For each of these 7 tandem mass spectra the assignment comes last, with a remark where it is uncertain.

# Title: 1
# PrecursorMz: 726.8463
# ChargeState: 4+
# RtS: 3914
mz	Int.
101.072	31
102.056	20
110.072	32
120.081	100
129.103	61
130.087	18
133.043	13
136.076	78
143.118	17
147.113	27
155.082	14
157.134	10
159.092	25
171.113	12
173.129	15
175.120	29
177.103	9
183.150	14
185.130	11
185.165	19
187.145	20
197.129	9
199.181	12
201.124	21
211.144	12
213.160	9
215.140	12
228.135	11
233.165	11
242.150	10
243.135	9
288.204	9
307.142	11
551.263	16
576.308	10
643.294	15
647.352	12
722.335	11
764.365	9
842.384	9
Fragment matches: y1 +K at 147.113, y2 +C[+57.0215] at 307.142, y4 +PF at 551.263, y1-H2O at 129.103, y1-NH3 at 130.087, b8-NH3 at 842.384, b12-H2O(2+) at 643.294, b14-NH3(2+) at 764.365, a1 at 101.072, prec-NH3(4+) at 722.335, internal TL-CO at 187.145, internal TL-H2O at 197.129, internal TL at 215.140, internal LQ at 242.150, imm H at 110.072, imm F at 120.081, imm C(cam) at 133.043, imm Y at 136.076
Possible sequences:
1. QAGSDRPFTLDDLQYM[+15.9949]IFHTPFC[+57.0215]K isolated at M+1, 0.60

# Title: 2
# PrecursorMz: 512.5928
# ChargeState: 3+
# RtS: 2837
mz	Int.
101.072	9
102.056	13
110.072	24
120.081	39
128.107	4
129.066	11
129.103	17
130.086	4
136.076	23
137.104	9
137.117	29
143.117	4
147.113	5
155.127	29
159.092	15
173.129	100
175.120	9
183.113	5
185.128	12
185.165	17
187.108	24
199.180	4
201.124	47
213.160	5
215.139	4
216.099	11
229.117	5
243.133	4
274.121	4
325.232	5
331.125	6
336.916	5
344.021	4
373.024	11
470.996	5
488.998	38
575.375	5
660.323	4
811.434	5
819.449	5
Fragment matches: y1 +K[+8.0142] at 155.127, y3 +AV at 325.232, y5 +HL at 575.375, y7 +ED at 819.449, b2 +SL at 201.124, y1-H2O at 137.117, b2-H2O at 183.113, a2 at 173.129, internal LA at 185.128, internal LT at 215.139, internal TN at 216.099, internal TND at 331.125, imm E at 102.056, imm H at 110.072, imm W at 159.092
Possible sequences:
1. SLTNDWEDHLAVK[+8.0142], 0.65

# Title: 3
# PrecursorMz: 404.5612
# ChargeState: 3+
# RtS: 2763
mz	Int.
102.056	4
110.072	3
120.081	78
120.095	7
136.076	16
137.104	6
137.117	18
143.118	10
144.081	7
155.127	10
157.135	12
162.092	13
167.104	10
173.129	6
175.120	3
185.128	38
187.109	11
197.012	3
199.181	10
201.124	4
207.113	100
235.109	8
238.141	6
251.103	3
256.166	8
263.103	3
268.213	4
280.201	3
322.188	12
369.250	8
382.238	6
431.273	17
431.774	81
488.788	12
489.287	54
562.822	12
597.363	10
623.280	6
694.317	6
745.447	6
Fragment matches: y1 +R[+10.0083] at 185.128, y2 +A at 256.166, y3 +I at 369.250, y5 +EV at 597.363, y6(2+) +R[+10.0083] at 382.238, y7(2+) +V at 431.774, y8(2+) +D at 489.287, y9(2+) +F at 562.822, b2 +SF at 235.109, a2 at 207.113, internal FD at 263.103, imm E at 102.056, imm F at 120.081
Possible sequences:
1. SFDVR[+10.0083]EVIAR[+10.0083], 0.99
Theoretical neutral mass: 1210.6573 Da; Precursor mass error: +3.7 ppm; Intensity explained: 65%; Protein match: Methylcrotonoyl-CoA carboxylase beta chain, mitochondrial (MCCC2, Q9HCC0)

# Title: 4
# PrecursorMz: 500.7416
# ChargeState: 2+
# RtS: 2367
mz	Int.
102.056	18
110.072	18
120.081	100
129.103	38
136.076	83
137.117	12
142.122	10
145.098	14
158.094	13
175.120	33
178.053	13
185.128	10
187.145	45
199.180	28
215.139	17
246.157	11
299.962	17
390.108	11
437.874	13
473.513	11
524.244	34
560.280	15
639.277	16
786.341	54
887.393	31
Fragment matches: y1 +R at 175.120, y3 +E[+57.0215]Y at 524.244, y4 +D at 639.277, y5 +F at 786.341, y6 +T at 887.393, b2 +LT at 215.139, y1-NH3 at 158.094, a2 at 187.145, imm F at 120.081, imm Y at 136.076
Possible sequences:
1. LTFDE[+57.0215]YR, 0.70

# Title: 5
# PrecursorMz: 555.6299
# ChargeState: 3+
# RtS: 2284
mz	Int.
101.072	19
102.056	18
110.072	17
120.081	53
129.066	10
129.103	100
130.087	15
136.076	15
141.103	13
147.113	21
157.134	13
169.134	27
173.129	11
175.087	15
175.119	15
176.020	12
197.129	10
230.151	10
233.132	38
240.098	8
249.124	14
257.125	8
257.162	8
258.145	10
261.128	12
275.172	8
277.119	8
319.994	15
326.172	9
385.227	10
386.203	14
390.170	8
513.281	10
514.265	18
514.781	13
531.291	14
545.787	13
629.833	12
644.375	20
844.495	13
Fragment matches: y1 +K at 147.113, y2 +Q at 275.172, y4 +QQ at 531.291, y5 +L at 644.375, y7 +SL at 844.495, b2 +M[+15.9949]L at 261.128, b3 +E at 390.170, y1-H2O at 129.103, y1-NH3 at 130.087, y2-H2O at 257.162, y2-NH3 at 258.145, y3-NH3 at 386.203, y4-H2O at 513.281, y4-NH3 at 514.265, y8-H2O(2+) at 514.781, b2-CH4SO at 197.129, b3-CH4SO at 326.172, a2 at 233.132, imm Q at 101.072, imm E at 102.056
Possible sequences:
1. M[+15.9949]LETKW[+15.9949]SLLQQQK, 0.70

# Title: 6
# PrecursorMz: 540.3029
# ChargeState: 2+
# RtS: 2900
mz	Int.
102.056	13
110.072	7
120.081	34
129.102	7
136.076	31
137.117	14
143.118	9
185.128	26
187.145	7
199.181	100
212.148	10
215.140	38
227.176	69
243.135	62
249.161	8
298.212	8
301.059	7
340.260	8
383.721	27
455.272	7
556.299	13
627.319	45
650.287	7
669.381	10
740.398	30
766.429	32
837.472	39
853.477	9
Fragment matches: y1 +R[+10.0083] at 185.128, y2 +L at 298.212, y4 +EE at 556.299, y5 +L at 669.381, y6 +P at 766.429, y6(2+) at 383.721, y7 +A at 837.472, b2 +LE at 243.135, a2 at 215.140, imm E at 102.056
Possible sequences:
1. LEAPLEELR[+10.0083], 0.99
Theoretical neutral mass: 1078.5898 Da; Precursor mass error: +1.3 ppm; Intensity explained: 40%; Protein match: 26S proteasome non-ATPase regulatory subunit 5 (PSMD5, Q16401)

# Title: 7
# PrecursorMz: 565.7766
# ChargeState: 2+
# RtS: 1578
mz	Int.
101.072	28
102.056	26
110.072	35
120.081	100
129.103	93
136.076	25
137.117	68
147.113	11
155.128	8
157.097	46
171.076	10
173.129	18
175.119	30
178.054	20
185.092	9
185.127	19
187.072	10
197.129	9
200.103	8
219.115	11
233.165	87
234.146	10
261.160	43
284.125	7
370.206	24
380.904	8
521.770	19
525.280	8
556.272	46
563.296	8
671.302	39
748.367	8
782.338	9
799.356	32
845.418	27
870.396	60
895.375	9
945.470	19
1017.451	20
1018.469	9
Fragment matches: y1 +R[+10.0083] at 185.127, y3 +GQ at 370.206, y5 +GE at 556.272, y6 +D at 671.302, y7 +Q at 799.356, y8 +A at 870.396, y9 +F at 1017.451, b2 +IF at 261.160, y7-NH3 at 782.338, a2 at 233.165, internal GE at 187.072, internal AQ at 200.103, internal FA at 219.115, imm Q at 101.072, imm E at 102.056, imm F at 120.081
Possible sequences:
1. IFAQDGEGQR[+10.0083], 0.99
Theoretical neutral mass: 1129.5392 Da; Precursor mass error: -0.4 ppm; Intensity explained: 52%; Protein match: Filamin-B (FLNB, O75369)

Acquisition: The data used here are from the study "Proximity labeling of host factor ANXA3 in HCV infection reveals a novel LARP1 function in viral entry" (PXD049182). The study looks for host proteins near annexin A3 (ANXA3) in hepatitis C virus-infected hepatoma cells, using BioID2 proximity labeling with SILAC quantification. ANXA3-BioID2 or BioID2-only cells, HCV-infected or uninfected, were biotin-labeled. SILAC-labeled Huh7.5 cells, biotin labeling, streptavidin pull-down of mixed light/heavy lysates, SDS-PAGE and in-gel trypsin digestion; nanoAcquity C18 60 min gradient, Q Exactive DDA top15 HCD. Experimental condition: organism: Homo sapiens; hepatitis C virus; strain: Huh7.5; material: cell lysate streptavidin pull-down; extract: biotinylated proteins, streptavidin enrichment, in-gel trypsin digest. Digestion: trypsin. Instrument = Q Exactive; fragmentation = HCD.